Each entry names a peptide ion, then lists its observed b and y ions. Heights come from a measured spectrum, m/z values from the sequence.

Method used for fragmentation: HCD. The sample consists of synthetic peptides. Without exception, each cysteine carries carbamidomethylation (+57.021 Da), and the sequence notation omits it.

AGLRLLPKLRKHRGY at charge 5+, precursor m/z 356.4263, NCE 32
129.066=2 "b2"
182.081=2 "y1"
199.629=1 "b4(2+)"
239.103=1 "y2"
256.171=1 "b5(2+)"
266.635=1 "y4(2+)"
310.519=1 "y7(3+)"
330.682=1 "y5(2+)"
353.217=1 "y8(3+)"
361.240=1 "b7(2+)"
385.568=19 "y9(3+)"
395.204=2 "y3"
408.733=2 "y6(2+)"
423.263=4 "y10(3+)"
465.275=27 "y7(2+)"
511.335=1 "b5"
512.991=3 "y12(3+)"
529.323=36 "y8(2+)"
532.263=4 "y4"
550.686=1 "y13(3+)"
577.849=100 "y9(2+)"
634.391=1 "y10(2+)"
660.358=4 "y5"
690.933=1 "y11(2+)"

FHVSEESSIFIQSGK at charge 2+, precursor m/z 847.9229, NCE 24
147.113=4 "y1"
204.134=5 "y2"
285.135=100 "b2"
291.166=18 "y3"
384.203=58 "b3"
419.225=13 "y4"
471.235=6 "b4"
532.309=8 "y5"
582.272=4 "b10(2+)"
600.278=8 "b5"
679.377=16 "y6"
729.320=10 "b6"
774.389=28 "y14(2+)"
879.493=8 "y8"
966.525=8 "y9"
1016.468=11 "b9"
1095.568=12 "y10"
1163.537=8 "b10"
1224.611=8 "y11"
1276.621=13 "b11"
1311.643=56 "y12"
1404.679=4 "b12"
1410.711=49 "y13"

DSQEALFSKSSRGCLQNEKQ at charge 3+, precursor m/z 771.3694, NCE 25
147.076=52 "y1"
275.171=22 "y2"
331.125=13 "b3"
460.167=23 "b4"
531.205=24 "b5"
644.289=22 "b6"
653.812=15 "y11(2+)"
717.860=17 "y12(2+)"
761.376=52 "y13(2+)"
833.896=13 "b15(2+)"
834.910=86 "y14(2+)"
891.452=85 "y15(2+)"
897.926=22 "b16(2+)"
926.970=88 "y16(2+)"
991.492=100 "y17(2+)"
1019.468=88 "b18(2+)"
1055.521=19 "y18(2+)"
1083.516=77 "b19(2+)"

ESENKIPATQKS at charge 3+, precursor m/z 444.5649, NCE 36
106.050=7 "y1"
217.082=13 "b2"
234.145=61 "y2"
316.174=34 "y6(2+)"
346.124=3 "b3"
362.203=15 "y3"
460.167=4 "b4"
463.251=49 "y4"
534.288=40 "y5"
588.262=10 "b5"
631.341=100 "y6"
701.346=11 "b6"
744.425=6 "y7"

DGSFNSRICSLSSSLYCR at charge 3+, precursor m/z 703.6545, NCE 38
173.056=27 "b2"
175.119=61 "y1"
260.088=25 "b3"
335.150=14 "y2"
498.213=43 "y3"
611.297=29 "y4"
698.329=37 "y5"
751.366=4 "y12(2+)"
764.332=15 "b7"
785.361=54 "y6"
794.882=18 "y13(2+)"
851.904=42 "y14(2+)"
872.393=100 "y7"
925.438=30 "y15(2+)"
968.954=12 "y16(2+)"
985.477=11 "y8"
997.465=10 "y17(2+)"
1072.509=19 "y9"
1124.479=5 "b10"
1232.540=12 "y10"

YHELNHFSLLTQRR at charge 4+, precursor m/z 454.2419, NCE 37
175.119=44 "y1"
280.667=3 "y4(2+)"
301.130=47 "b2"
337.209=9 "y5(2+)"
386.556=23 "y9(3+)"
393.751=11 "y6(2+)"
430.172=22 "b3"
437.267=92 "y7(2+)"
510.801=100 "y8(2+)"
560.326=9 "y4"
579.331=18 "y9(2+)"
636.352=14 "y10(2+)"
657.299=12 "b5"
673.410=5 "y5"
692.894=9 "y11(2+)"
757.415=15 "y12(2+)"